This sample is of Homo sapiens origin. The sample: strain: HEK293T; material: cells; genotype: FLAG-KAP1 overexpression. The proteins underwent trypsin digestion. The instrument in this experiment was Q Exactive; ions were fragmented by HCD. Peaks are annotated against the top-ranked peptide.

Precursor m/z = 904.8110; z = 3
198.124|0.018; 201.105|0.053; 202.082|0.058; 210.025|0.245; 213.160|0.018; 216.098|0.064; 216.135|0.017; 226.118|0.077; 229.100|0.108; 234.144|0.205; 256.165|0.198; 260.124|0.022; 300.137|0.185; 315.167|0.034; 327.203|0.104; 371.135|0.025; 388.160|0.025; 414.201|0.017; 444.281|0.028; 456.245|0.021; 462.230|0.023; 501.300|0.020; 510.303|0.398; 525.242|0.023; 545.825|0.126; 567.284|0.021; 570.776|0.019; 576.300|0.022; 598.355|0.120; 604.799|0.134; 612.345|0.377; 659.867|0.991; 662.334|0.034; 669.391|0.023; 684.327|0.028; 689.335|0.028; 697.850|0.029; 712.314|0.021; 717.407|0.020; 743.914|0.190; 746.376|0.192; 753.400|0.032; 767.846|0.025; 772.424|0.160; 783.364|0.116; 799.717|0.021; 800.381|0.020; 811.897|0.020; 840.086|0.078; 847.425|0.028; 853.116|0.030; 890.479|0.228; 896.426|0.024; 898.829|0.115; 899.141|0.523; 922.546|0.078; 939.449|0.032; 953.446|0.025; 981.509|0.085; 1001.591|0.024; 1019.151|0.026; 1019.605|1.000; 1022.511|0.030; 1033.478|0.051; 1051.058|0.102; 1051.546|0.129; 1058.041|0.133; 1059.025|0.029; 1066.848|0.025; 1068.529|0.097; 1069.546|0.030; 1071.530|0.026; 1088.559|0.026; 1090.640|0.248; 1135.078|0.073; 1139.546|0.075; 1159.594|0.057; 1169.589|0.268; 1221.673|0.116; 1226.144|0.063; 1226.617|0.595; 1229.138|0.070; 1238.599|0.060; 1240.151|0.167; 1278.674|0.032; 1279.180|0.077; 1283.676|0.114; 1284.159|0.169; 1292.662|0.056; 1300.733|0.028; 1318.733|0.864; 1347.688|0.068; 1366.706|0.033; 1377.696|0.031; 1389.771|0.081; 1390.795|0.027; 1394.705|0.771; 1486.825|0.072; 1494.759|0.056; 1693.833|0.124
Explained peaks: 234.144 = y2 +SK | 444.281 = y4 +PL | 501.300 = y5 +G | 598.355 = y6 +P | 669.391 = y7 +A | 922.546 = y9 +PR | 1019.605 = y10 +P | 510.303 = y10²⁺ | 1090.640 = y11 +A | 545.825 = y11²⁺ | 1221.673 = y12 +M | 1318.733 = y13 +P | 659.867 = y13²⁺ | 1389.771 = y14 +A | 1486.825 = y15 +P | 743.914 = y15²⁺ | 772.424 = y16²⁺ +G | 1051.058 = y22²⁺ | 1229.138 = y25²⁺ +AER | 1278.674 = y26²⁺ +V | 256.165 = b2 +[+43.0058]-IV | 327.203 = b3 +A | 456.245 = b4 +E | 612.345 = b5 +R | 981.509 = b9 | 1068.529 = b10 +S | 1169.589 = b11 +T | 1226.617 = b12 +G | 662.334 = b13²⁺ +P | 1394.705 = b14 +A | 697.850 = b14²⁺ | 746.376 = b15²⁺ +P | 811.897 = b16²⁺ +M | 1693.833 = b17 +A | 847.425 = b17²⁺ | 1022.511 = b20²⁺ +PPR | 1058.041 = b21²⁺ +A | 1135.078 = b23²⁺ +PG | 1240.151 = b25²⁺ +PL | 1283.676 = b26²⁺ +S | 216.135 = y2-H2O | 1001.591 = y10-H2O | 1300.733 = y13-H2O | 576.300 = b11-H2O²⁺ | 604.799 = b12-H2O²⁺ | 689.335 = b14-NH3²⁺ | 1366.706 = a14 | 899.141 = precursor-NH3³⁺ | 201.105 = internal PM-CO | 202.082 = internal NS | 216.098 = internal TN | 226.118 = internal GPA | 229.100 = internal PM | 300.137 = internal APM | 1279.180 = y26²⁺ isotope
First choice: [+43.0058]-IVAERPGTNSTGPAPMAPPRAPGPLSK 80% / something unlisted 20%